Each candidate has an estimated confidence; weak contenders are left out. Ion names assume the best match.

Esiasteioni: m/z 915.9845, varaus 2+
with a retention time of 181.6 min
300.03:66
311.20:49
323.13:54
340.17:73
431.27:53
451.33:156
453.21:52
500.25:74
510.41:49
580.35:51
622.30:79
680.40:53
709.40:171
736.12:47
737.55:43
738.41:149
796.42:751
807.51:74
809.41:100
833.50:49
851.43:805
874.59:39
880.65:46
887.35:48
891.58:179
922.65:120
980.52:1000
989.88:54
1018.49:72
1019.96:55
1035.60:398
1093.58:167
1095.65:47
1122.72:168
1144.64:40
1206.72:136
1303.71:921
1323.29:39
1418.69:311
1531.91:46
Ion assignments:
  451.33 y3 +EFR
  580.35 y4 +E
  709.40 y5 +E
  796.42 y6 +S
  980.52 y8 +AL
  1093.58 y9 +L
  1206.72 y10 +L
  1303.71 y11 +P
  1418.69 y12 +D
  1531.91 y13 +I
  738.41 b7
  851.43 b8 +L
  922.65 b9 +A
  1035.60 b10 +L
  1122.72 b11 +S
  891.58 y7-H2O
  510.41 b5-H2O
  833.50 b8-H2O
  500.25 a5
Best candidate: GLEIDPLLALSEEEFR
Estimated confidence: very strong
Modified residues: none; Share of listed intensity explained: 83%; Backbone bonds with an ion: 11 of 15; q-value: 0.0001

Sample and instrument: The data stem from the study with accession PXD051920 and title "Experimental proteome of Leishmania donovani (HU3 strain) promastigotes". Source organism: Leishmania donovani. Experimental condition: strain: HU3; material: promastigote cells; time: mid-logarithmic growth phase; medium: RPMI with 10% fetal bovine serum and hemin. Protease used: trypsin. The peptides were measured on LTQ Orbitrap Velos. Fragment tolerance: 0.5 m/z.